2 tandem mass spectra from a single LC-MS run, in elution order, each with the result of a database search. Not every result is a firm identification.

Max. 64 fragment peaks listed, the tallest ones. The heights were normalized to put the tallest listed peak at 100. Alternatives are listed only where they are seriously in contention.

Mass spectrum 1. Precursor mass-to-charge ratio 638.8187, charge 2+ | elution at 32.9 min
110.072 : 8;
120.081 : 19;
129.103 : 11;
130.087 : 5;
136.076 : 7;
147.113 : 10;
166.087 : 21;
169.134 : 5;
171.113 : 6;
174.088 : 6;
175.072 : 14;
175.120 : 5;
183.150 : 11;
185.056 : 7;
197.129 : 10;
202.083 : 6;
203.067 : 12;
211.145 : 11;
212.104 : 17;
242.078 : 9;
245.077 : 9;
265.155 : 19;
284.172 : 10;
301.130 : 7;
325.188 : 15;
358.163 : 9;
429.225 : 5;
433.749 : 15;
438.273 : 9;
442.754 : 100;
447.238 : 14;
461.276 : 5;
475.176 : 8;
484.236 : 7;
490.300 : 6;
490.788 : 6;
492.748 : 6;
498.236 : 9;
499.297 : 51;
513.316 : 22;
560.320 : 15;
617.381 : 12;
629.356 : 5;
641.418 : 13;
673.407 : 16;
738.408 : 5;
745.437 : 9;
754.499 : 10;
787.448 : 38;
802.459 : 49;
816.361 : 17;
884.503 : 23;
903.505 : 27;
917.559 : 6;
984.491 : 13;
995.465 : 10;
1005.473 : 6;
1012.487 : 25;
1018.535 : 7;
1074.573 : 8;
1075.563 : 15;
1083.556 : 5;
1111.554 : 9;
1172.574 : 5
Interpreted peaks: 120.081 = Imm-F, 166.087 = y1, 175.072 = a2, 185.056 = b2-H2O, 203.067 = b2, 242.078 = b3-H2O, 265.155 = y2, 461.276 = y4, 475.176 = b5, 498.236 = b10-NH3^2, 617.381 = y5, 745.437 = y6, 802.459 = y7, 816.361 = b8, 903.505 = y8, 984.491 = a10, 995.465 = b10-NH3, 1012.487 = b10, 1074.573 = y10, 1083.556 = a11, 1111.554 = b11
Candidate peptides: {"N[Deamidated]SGNTGQRPVVF": 0.50, "NSGN[Deamidated]TGQRPVVF": 0.45}

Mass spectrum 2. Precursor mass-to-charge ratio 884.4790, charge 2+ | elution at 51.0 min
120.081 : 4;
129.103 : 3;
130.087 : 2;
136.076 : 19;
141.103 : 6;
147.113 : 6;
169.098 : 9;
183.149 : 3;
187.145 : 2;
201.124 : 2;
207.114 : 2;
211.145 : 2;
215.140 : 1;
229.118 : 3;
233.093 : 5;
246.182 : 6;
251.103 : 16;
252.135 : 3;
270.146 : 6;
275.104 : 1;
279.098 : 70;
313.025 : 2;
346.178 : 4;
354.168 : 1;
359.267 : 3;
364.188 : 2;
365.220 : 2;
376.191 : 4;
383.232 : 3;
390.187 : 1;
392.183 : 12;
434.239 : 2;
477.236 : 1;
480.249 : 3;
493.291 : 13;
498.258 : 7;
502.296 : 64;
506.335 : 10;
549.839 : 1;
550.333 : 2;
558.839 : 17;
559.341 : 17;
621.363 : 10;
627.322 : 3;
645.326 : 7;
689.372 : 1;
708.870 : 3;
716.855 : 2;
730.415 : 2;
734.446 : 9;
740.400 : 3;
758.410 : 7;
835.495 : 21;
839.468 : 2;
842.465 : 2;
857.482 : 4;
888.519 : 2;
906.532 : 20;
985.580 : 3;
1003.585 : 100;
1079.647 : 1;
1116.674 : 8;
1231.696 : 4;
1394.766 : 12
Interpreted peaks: 120.081 = Imm-F, 129.103 = y1-H2O, 130.087 = y1-NH3, 136.076 = Imm-Y, 141.103 = int(PA-CO), 147.113 = y1, 169.098 = int(PA), 183.149 = int(LP-CO), 187.145 = int(TI-CO), 201.124 = int(DL-CO), 211.145 = int(LP), 215.140 = int(TI), 229.118 = int(DL), 246.182 = y2, 251.103 = int(YD-CO), 252.135 = int(PAT-H2O), 270.146 = int(PAT), 279.098 = int(YD), 359.267 = y3, 376.191 = int(IDF), 383.232 = int(LPAT), 392.183 = int(YDL), 477.236 = int(TIDF), 493.291 = y9-H2O^2, 498.258 = int(PATID), 502.296 = y9^2, 506.335 = y4, 549.839 = y10-H2O^2, 558.839 = y10^2, 559.341 = y10^2 M+1, 621.363 = y5, 645.326 = int(PATIDF), 689.372 = y12-NH3^2, 734.446 = y6, 835.495 = y7, 888.519 = y8-H2O, 906.532 = y8, 985.580 = y9-H2O, 1003.585 = y9, 1116.674 = y10, 1231.696 = y11, 1394.766 = y12
Candidate peptides: {"[Carbamyl]-MAKYDLPATIDFIVK": 0.75, "MAK[Carbamyl]YDLPATIDFIVK": 0.10}

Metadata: The sample under study is from Homo sapiens. Fragmented by HCD.